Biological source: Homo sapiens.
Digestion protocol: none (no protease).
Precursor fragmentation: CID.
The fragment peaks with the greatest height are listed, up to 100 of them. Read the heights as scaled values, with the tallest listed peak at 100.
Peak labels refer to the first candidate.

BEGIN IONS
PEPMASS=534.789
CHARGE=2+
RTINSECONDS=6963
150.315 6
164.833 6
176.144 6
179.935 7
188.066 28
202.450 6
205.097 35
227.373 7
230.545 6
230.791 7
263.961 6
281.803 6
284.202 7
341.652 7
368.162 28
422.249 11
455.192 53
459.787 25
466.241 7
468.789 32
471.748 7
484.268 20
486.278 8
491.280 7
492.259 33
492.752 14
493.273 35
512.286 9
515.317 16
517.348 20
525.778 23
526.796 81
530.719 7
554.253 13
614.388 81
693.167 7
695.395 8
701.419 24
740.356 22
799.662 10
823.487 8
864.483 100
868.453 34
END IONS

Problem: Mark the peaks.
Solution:
ion	m/z
y1 +W	205.097
y2 +Y	368.162
y3 +S	455.192
y4 +V	554.253
y6 +SV	740.356
y7 +K	868.453
y8++ +I	491.280
b5	515.317
b6 +V	614.388
b7 +S	701.419
b8 +Y	864.483
prec-H2O++	525.778

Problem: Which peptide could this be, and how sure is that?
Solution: SIKSVVSYW
Estimated probability: 99%

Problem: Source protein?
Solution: RANBP2-like and GRIP domain-containing protein 1 (RGPD1, P0DJD0), residues 664 to 672 (not unique: other genes encoding it, 6).

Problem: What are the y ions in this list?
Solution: y1, y2, y3, y4, y6, y7 and y8.

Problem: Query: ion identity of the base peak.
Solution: It is b8 at m/z 864.483: the first 8 residues (SIKSVVSY), charge 1+.